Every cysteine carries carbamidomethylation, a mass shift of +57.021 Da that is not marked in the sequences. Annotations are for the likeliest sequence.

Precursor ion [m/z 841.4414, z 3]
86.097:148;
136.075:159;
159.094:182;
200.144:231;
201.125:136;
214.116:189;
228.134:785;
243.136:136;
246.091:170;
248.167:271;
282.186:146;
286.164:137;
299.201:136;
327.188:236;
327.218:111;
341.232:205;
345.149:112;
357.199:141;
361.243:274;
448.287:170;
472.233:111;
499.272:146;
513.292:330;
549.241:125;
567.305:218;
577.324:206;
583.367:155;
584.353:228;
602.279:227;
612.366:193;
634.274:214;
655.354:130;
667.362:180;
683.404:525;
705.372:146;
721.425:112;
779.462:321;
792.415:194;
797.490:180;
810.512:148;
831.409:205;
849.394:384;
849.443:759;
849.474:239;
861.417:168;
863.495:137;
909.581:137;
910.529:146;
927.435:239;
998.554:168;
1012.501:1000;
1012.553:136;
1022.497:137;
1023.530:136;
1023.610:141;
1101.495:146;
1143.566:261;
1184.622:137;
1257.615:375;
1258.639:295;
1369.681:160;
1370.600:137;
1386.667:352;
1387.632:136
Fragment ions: 361.243 [y3+ +LTK] | 448.287 [y4+ +S] | 577.324 [y5+ +E] | 705.372 [y6+ +Q] | 792.415 [y7+ +S] | 849.443 [y8+ +G] | 1012.501 [y9+ +Y] | 228.134 [b2+ +LN] | 513.292 [b4+ +VW] | 612.366 [b5+ +V] | 683.404 [b6+ +A] | 1023.610 [b9+ +LLN] | 831.409 [y8-H2O+] | 779.462 [b7-NH3+] | 200.144 [a2+] | 499.272 [int(NVWV)] | 86.097 [immonium L/I] | 136.075 [immonium Y] | 159.094 [immonium W]
Match: LNVWVALLNLENMYGSQESLTK [high]
Modifications: none
Formula: C113H180N28O35S
Mass error: +5.4 ppm
Intensity explained: 43%
Cleavages seen: 12 of 21
Observed mass: 2521.302 Da
Residues the ladder does not order: L1-N2, V3-W4, L7-N9, L10-M13, L20-K22

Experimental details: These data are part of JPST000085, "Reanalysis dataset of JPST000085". Sample origin: Homo sapiens. Conditions of this sample: strain: 585A1 induced pluripotent stem cell line; material: cells. Digestion: trypsin. Tandem mass spectra were obtained on TripleTOF 5600.